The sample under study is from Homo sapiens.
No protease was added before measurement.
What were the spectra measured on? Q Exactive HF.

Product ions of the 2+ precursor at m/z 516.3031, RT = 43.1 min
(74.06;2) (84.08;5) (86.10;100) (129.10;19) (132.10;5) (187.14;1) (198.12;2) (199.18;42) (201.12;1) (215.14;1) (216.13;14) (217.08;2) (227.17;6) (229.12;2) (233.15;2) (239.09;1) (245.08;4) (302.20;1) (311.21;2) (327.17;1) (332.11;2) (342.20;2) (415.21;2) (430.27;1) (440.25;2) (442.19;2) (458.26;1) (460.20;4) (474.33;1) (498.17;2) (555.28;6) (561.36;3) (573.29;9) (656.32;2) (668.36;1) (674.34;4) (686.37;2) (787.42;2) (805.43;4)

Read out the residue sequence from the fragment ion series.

From precursor m/z 516.3031 and charge 2+, the neutral mass comes to 1030.592 Da.

With water plus a proton (19.018) as the starting point, the y ladder from the C-terminus reads:
y1 132.10: +113.08 = L/I
y2 233.15: +101.05 = T
y4 474.33: +241.18 = possibly K + L/I
y5 561.36: +87.03 = S
y7 805.43: +244.07 = possibly D + E, or M(+15.99) + P
Final y -> MH+: 226.17 = possibly L/I + L/I

The b ions, taken from the N-terminus, build up from a proton (1.007):
b2 227.17: +226.16 = possibly L/I + L/I
b3 342.20: +115.03 = D
b(n) 686.37: +344.17 = an unread stretch
From the final b ion to the full peptide (MH+, water subtracted): 327.22 = an unread stretch

Joining the ladders at b 342.20 and y 561.36: 129.05 = E
Joining the ladders at b 686.37 and y 474.33: 128.09 = K
Joining the ladders at b 686.37 and y 233.15: 113.09 = L/I

These steps get as far as <gap 226.16>DESKLTL, leaving the gaps open. L stands for leucine or isoleucine, which have the same mass.

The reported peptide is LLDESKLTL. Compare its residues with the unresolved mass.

226.16: LL, 226.168 by calculation
Peptide mass: 1030.591 Da (calculated).

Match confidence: 95%
Identified fragments: 74.06: imm. T, 84.08: imm. K-NH3, 86.10: imm. L/I, 132.10: y1, 198.12: int(SK-H2O), 199.18: a2, 201.12: int(LD-CO), 215.14: y2-H2O, 216.13: int(SK), 217.08: int(ES), 227.17: b2, 229.12: int(LD), 233.15: y2, 245.08: int(DE), 332.11: int(DES), 342.20: b3, 430.27: int(SKLT), 458.26: int(ESKL), 460.20: int(DESK), 474.33: y4, 561.36: y5, 668.36: b6-H2O, 686.37: b6, 787.42: y7-H2O, 805.43: y7